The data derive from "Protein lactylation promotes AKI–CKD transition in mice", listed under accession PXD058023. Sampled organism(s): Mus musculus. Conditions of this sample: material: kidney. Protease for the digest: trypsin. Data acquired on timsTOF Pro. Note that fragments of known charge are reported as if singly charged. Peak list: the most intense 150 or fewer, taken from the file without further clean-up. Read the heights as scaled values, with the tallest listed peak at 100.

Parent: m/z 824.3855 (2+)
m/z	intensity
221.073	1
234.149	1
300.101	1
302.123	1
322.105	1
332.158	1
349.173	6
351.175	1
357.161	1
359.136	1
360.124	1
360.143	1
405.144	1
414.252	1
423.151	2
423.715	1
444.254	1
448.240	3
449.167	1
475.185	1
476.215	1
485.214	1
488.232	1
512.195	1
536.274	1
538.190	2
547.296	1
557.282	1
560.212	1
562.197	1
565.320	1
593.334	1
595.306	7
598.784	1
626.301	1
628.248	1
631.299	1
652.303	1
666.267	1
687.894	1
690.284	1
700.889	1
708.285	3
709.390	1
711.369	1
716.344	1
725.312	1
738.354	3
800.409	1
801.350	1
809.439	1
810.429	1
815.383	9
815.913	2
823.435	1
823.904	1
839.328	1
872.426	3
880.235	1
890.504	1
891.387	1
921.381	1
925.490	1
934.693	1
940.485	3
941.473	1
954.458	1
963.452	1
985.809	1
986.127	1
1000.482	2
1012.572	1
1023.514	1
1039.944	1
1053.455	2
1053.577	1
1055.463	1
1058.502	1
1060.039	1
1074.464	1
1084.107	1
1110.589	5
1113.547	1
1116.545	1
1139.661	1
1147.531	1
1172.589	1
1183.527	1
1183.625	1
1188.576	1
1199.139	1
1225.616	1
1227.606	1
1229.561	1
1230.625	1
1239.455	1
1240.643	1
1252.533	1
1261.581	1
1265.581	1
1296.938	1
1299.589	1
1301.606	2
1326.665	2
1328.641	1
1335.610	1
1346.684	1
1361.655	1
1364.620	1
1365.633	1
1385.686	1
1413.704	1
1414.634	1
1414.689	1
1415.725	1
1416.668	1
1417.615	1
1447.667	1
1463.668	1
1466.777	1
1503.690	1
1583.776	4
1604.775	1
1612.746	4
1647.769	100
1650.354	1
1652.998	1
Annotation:
mz,ion
234.149,y2
322.105,b3
349.173,y3
405.144,b4-H2O
423.151,b4
448.240,y4
538.190,b5
595.306,y5
690.284,b7-H2O
708.285,b7
809.439,y6
815.383,prec-H2O++
839.328,b8
940.485,y7
1053.455,b9
1053.577,y8
1110.589,y9
1225.616,y10
1299.589,b11
1326.665,y11
1413.704,y12
1414.634,b12
1647.769,prec
Sequences that fit:
1. SM[Oxidation]STDGLMK[hydroxyisobutyryl]FVDSK: fairly confident
Molecular formula: C69H114N16O26S2
Intensity explained: 66%
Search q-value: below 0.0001
Protein match: Citrate synthase, mitochondrial (Cs, Q9CZU6)
Location: 451-464
Species: Mus musculus